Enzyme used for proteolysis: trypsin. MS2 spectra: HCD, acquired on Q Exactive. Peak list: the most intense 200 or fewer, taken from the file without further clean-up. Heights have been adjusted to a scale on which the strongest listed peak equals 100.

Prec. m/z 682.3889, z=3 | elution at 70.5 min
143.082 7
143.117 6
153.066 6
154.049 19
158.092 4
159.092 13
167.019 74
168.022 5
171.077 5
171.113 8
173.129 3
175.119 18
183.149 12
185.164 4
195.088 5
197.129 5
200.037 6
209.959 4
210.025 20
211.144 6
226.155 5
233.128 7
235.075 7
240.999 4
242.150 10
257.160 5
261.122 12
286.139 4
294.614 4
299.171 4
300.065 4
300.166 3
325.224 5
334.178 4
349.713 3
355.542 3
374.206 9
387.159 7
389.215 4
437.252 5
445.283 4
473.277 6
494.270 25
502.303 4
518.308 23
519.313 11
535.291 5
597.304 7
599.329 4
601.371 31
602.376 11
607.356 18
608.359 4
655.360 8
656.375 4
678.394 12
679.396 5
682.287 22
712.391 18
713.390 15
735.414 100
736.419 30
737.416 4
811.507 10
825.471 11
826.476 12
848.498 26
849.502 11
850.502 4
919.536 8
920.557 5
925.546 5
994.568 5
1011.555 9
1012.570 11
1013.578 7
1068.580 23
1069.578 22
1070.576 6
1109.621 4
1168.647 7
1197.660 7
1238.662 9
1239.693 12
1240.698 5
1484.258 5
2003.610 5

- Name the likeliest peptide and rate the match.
  KPYLVPIGGSNALGALGYVR (0.99)

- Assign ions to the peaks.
  y1 (175.119) | y3 (437.252) | y4 (494.270) | y5 (607.356) | y6 (678.394) | y7 (735.414) | y8 (848.498) | y9 (919.536) | b2 (226.155) | b3 (389.215) | b4 (502.303) | b5 (601.371) | b6 2+ (349.713) | b7 (811.507) | b9 (925.546) | b12 (1197.660) | b12 2+ (599.329) | y1-NH3 (158.092) | y2-NH3 (257.160) | b10-H2O (994.568) | internal IG-CO (143.117) | internal IG (171.113) | internal PI-CO (183.149) | internal VP (197.129) | internal PI (211.144) | internal PY-CO (233.128) | internal ALG (242.150) | internal PY (261.122) | internal NAL (299.171) | internal LGY (334.178) | internal PYL (374.206) | internal PYLV (473.277) | b5 13C (602.376) | y5 13C (608.359) | y6 13C (679.396) | y7 13C (736.419) | y7 13C2 (737.416) | y8 13C (849.502) | y8 13C2 (850.502)

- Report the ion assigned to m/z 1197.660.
  The peak at m/z 1197.660 is b12: the first 12 residues (KPYLVPIGGSNA), charge 1+.

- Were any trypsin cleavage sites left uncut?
  Zero missed sites.